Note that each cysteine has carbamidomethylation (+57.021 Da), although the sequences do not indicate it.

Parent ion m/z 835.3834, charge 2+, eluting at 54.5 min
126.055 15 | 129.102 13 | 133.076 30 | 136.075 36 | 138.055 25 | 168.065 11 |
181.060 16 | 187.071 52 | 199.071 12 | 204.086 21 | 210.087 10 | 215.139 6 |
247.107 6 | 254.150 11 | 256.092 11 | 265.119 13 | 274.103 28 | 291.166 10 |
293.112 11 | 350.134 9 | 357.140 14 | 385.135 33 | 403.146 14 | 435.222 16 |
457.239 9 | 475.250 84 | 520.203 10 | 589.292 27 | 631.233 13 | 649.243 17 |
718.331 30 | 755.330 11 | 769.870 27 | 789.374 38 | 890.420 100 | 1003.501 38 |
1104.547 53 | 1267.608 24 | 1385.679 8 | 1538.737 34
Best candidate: ESGEYTITAENPSGSK (prob. 0.99)
Mods: none
Elemental formula: C69H108N18O30
Calculated monoisotopic mass: 1668.7479 Da
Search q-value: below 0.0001
Peak assignments: y1-H2O (129.102); immonium Y (136.075); internal GE (187.071); b2-H2O (199.071); internal TI (215.139); internal YT-H2O (247.107); b3-H2O (256.092); internal YT (265.119); b3 (274.103); y3 (291.166); internal EY (293.112); internal GEY (350.134); b4-H2O (385.135); b4 (403.146); y5-H2O (457.239); y5 (475.250); y6 (589.292); b6-H2O (649.243); y7 (718.331); y8 (789.374); y9 (890.420); y10 (1003.501); y11 (1104.547); y12 (1267.608)

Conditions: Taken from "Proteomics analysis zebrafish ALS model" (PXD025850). Sample organism: Danio rerio. Enzyme: trypsin. Which instrument? Q Exactive.